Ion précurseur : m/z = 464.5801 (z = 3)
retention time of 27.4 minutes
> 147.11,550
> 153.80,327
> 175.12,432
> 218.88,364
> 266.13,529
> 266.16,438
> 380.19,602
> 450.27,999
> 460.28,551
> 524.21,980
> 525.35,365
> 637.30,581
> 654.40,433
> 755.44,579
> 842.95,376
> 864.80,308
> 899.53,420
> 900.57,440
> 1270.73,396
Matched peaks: 147.11 (y1 +K); 525.35 (y4 +LHK); 654.40 (y5 +E); 755.44 (y6 +T); 266.13 (b2 +HQ); 524.21 (b4 +EE); 637.30 (b5 +L); 266.16 (internal-HK); 380.19 (internal-ELH)
Interpretation: HQEELTELHKK - 99%
Modifications: none; Formula: C60H98N18O20; Calculated mass: 1390.7205 Da; Mass error: -1.4 ppm; Matched intensity: 52%; Backbone bonds with an ion: 6 of 10; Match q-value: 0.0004; Measured neutral mass: 1390.718 Da; Stretches of unproven order: H1-Q2, L8-K10

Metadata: Organism(s): Mus musculus. The proteins had been digested by trypsin. Spectra were acquired by HCD fragmentation; the instrument was Orbitrap Exploris 480.